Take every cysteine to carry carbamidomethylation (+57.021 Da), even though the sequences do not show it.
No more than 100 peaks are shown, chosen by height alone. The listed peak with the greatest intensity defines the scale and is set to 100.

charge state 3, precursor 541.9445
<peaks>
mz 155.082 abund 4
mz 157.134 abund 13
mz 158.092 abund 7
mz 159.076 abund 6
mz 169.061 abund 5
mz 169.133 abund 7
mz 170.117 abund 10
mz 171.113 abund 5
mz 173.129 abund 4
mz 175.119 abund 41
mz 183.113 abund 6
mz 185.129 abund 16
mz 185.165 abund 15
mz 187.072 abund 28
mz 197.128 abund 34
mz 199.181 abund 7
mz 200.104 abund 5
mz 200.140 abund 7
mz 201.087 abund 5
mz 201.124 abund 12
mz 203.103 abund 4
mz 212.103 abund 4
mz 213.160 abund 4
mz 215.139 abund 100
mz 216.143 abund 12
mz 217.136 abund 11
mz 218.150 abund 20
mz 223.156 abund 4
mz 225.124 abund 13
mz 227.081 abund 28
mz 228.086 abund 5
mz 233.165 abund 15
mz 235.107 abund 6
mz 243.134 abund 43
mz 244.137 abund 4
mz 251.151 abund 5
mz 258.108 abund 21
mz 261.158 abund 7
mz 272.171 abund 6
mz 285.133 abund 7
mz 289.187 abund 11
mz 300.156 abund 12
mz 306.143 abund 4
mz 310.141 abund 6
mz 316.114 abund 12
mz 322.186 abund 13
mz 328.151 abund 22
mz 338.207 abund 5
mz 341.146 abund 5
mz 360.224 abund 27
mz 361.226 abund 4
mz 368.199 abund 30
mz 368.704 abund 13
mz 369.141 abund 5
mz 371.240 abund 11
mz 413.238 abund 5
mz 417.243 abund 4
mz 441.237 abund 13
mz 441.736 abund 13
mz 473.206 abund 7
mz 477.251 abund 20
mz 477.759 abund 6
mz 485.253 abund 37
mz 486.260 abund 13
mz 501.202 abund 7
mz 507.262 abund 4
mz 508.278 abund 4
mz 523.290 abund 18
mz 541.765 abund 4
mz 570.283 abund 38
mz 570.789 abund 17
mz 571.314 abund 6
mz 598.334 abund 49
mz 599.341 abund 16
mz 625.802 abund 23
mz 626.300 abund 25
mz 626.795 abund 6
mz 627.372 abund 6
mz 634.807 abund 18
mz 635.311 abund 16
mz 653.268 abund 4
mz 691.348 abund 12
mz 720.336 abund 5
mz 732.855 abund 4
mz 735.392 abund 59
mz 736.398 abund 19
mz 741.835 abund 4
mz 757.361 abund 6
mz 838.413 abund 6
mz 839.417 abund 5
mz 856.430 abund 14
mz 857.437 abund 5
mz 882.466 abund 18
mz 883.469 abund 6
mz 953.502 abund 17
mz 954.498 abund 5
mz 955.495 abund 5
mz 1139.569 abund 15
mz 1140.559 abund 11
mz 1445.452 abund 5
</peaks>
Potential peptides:
1. ELLEGEAFHLYFR (0.99)
Chemical formula: C77H110N18O21
Theoretical neutral mass: 1622.8093 Da
Precursor mass error: +1.5 ppm
Matched intensity: 62%
Bonds covered: 10 of 12
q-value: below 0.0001
Source protein: Thioesterase family protein (SPO0836, Q5LV66)
Location: 83-95
Precursor neutral mass: 1622.812 Da
Order taken from the database: E1-L2, G5-E6
Peak annotations:
158.092,y1-NH3
159.076,int(EG-CO)
169.061,int(EG-H2O)
175.119,y1
187.072,int(EG)
201.087,int(EA)
215.139,a2
216.143,a2 M+1
223.156,int(HL-CO)
225.124,b2-H2O
243.134,b2
244.137,b2 M+1
251.151,int(HL)
258.108,int(GEA)
285.133,int(FH)
300.156,int(LEG)
316.114,int(EGE)
322.186,y2
338.207,b3-H2O
368.199,y5++
368.704,y5++ M+1
413.238,int(LLEG)
441.736,y6++
477.251,y7++
485.253,b4
486.260,b4 M+1
570.283,b10++
570.789,b10++ M+1
598.334,y4
599.341,y4 M+1
625.802,y10-H2O++
626.300,y10-NH3++
634.807,y10++
635.311,y10++ M+1
691.348,y11++
735.392,y5
736.398,y5 M+1
882.466,y6
883.469,y6 M+1
953.502,y7
954.498,y7 M+1
955.495,y7 M+2
1139.569,b10

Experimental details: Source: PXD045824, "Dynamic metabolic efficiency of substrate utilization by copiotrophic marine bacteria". Species in the dataset: Alteromonas macleodii and Ruegeria pomeroyi DSS-3. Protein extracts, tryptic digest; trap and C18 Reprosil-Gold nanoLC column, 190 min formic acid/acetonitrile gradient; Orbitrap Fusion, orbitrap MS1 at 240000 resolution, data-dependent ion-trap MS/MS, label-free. Recorded for this sample: strain: DSS-3; material: cells; medium: acetate. Cleavage enzyme: trypsin. MS/MS acquired on Orbitrap Fusion.